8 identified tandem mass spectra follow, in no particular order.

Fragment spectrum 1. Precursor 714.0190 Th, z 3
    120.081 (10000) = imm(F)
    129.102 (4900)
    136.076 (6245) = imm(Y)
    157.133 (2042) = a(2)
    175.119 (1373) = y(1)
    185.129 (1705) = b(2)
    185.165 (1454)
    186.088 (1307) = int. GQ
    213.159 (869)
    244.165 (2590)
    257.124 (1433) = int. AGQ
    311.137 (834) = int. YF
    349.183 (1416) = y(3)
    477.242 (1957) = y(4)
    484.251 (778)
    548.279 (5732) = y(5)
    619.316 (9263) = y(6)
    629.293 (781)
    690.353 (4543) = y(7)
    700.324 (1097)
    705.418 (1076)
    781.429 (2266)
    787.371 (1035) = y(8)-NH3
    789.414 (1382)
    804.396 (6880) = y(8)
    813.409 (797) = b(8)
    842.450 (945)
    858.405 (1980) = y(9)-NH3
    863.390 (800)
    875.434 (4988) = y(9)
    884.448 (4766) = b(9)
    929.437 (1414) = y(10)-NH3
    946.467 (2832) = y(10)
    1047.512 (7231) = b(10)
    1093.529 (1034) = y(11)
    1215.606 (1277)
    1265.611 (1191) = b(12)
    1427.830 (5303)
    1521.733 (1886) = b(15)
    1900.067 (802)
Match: ALAGQKDEAYFAANAAAQSSR
ID confidence: secure, 99%
Formula: C91H142N28O32; Explained intensity: 76%; Residues whose order the peaks leave open: A1-L2, A3-E8

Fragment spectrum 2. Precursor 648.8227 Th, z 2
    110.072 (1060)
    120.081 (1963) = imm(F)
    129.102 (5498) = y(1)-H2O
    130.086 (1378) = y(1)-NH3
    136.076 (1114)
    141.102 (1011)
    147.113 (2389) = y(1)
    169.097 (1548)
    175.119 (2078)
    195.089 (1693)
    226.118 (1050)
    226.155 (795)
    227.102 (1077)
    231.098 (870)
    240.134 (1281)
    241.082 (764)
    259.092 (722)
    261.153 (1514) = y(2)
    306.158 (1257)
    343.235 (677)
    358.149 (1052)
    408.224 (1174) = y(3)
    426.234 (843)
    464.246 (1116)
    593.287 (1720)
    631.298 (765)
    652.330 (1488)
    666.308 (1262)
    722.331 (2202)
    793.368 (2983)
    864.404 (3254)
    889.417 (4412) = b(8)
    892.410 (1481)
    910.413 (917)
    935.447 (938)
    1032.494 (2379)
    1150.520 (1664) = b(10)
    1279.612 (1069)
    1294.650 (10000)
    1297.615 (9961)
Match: RLTQGMSDFNK
ID confidence: probable, 90%
Formula: C54H89N17O18S; Explained intensity: 25%; Residues whose order the peaks leave open: R1-D8

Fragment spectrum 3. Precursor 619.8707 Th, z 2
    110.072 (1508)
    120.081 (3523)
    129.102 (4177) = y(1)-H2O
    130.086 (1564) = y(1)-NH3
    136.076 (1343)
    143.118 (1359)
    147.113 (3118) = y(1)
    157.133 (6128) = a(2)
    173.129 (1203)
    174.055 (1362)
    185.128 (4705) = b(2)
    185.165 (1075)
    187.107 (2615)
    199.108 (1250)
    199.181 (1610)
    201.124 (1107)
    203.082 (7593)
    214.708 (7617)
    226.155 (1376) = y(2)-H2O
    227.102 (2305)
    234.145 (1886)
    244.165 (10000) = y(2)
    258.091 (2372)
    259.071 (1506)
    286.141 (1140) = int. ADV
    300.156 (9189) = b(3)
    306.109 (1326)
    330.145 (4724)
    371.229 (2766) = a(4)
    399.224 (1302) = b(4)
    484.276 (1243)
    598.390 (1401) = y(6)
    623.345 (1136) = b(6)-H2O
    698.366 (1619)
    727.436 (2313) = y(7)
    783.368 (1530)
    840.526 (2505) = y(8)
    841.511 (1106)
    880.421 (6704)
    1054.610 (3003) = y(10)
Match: LADVLELAGIPK
ID confidence: secure, 99%
Formula: C57H99N13O17; Explained intensity: 48%; Residues whose order the peaks leave open: L1-A2, L7-I10

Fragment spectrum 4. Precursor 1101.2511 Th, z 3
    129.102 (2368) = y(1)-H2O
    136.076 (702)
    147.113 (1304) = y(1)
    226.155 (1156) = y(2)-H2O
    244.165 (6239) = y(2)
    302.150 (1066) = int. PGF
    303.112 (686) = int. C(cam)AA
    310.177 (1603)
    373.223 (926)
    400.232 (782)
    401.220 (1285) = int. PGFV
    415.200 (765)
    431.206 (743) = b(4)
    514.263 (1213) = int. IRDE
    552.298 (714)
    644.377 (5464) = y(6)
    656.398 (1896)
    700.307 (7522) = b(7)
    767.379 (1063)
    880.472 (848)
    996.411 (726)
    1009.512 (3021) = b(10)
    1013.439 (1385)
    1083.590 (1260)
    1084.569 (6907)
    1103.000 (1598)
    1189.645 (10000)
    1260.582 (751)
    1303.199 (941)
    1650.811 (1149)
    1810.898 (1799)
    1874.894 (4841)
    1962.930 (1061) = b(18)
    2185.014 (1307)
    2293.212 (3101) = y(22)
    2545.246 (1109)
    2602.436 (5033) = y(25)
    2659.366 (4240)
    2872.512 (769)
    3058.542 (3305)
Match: KC(cam)AAGPDPLVPNNIRDEDKAAVAAAIPGFVPK
ID confidence: probable, 90%
Formula: C146H237N41O44S; Explained intensity: 45%; Residues whose order the peaks leave open: K1-A4, G5-D7, P8-V10, P11-D18, K19-I26, P27-V30

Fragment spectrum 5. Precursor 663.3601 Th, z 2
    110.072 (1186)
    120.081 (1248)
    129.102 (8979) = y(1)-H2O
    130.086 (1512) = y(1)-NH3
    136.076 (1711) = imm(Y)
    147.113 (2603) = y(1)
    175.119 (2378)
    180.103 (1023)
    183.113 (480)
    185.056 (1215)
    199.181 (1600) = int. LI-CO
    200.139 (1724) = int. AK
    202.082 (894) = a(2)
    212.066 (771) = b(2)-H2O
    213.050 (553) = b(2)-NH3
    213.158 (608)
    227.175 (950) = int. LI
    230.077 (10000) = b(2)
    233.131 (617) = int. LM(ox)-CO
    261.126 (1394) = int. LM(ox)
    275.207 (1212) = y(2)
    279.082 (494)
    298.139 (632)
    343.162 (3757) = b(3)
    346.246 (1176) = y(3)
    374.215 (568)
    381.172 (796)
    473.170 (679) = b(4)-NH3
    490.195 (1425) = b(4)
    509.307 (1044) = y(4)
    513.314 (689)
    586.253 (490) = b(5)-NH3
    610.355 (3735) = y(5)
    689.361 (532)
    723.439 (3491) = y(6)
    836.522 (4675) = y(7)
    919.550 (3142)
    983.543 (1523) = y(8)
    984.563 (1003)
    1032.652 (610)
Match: DNLM(ox)LITYAKK
ID confidence: secure, 99%
Formula: C59H100N14O18S; Explained intensity: 77%; Residues whose order the peaks leave open: D1-N2

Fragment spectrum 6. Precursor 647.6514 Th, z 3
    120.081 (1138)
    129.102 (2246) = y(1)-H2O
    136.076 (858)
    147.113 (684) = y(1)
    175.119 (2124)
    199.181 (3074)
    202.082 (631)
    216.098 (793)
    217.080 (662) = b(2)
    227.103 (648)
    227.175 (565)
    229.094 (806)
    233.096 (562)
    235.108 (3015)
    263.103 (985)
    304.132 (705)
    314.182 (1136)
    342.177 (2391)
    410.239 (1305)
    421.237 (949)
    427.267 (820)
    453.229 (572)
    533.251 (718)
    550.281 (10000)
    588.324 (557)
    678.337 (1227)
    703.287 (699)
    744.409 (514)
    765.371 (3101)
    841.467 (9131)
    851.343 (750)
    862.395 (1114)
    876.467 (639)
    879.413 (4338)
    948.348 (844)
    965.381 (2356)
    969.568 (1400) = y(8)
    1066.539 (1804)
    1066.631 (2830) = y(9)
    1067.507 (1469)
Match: TDNTC(cam)GPEPPLVDRIEK
ID confidence: probable, 90%
Formula: C81H133N23O30S; Explained intensity: 11%; Residues whose order the peaks leave open: T1-D2, N3-E8, P10-E16

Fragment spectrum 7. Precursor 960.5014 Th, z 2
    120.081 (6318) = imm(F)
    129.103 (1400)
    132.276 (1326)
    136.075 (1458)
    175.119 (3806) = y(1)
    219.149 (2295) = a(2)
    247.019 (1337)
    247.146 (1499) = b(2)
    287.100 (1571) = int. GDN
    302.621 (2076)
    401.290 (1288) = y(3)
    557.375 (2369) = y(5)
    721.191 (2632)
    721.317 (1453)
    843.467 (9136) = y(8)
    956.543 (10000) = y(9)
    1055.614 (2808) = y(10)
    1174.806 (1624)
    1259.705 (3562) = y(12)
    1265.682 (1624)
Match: FVGDNQGFVLGNDGVLLR
ID confidence: probable, 90%
Formula: C86H134N24O26; Explained intensity: 75%; Residues whose order the peaks leave open: F1-V2, G3-Q6, G7-F8, G11-D13, G14-V15

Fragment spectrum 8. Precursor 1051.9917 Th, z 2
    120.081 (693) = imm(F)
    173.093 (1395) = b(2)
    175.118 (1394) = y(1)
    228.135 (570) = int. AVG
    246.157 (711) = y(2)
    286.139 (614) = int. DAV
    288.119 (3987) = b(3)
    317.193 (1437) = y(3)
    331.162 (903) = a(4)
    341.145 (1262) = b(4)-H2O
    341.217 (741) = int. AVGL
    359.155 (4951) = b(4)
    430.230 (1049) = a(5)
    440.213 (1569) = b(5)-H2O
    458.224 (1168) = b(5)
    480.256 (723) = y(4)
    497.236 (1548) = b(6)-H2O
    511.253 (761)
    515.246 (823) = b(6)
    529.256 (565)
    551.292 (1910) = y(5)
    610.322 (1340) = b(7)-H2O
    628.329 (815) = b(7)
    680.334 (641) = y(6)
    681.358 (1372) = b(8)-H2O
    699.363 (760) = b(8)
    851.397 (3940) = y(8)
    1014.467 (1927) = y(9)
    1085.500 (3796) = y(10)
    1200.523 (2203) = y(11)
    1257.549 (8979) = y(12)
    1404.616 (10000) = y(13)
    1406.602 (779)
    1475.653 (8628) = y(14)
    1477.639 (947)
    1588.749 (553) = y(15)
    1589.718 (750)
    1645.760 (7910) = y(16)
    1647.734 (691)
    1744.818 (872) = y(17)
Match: TADAVGLAFGDAYGNEAYAAR
ID confidence: secure, 99%
Formula: C92H135N25O32; Explained intensity: 95%; Residues whose order the peaks leave open: T1-A2, G14-N15

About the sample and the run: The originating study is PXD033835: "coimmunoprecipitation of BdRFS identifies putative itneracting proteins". Derived from Brachypodium distachyon. The proteins were cleaved with trypsin. Run on Q Exactive HF. Fragments with a clear isotope pattern were recalculated as singly charged ions.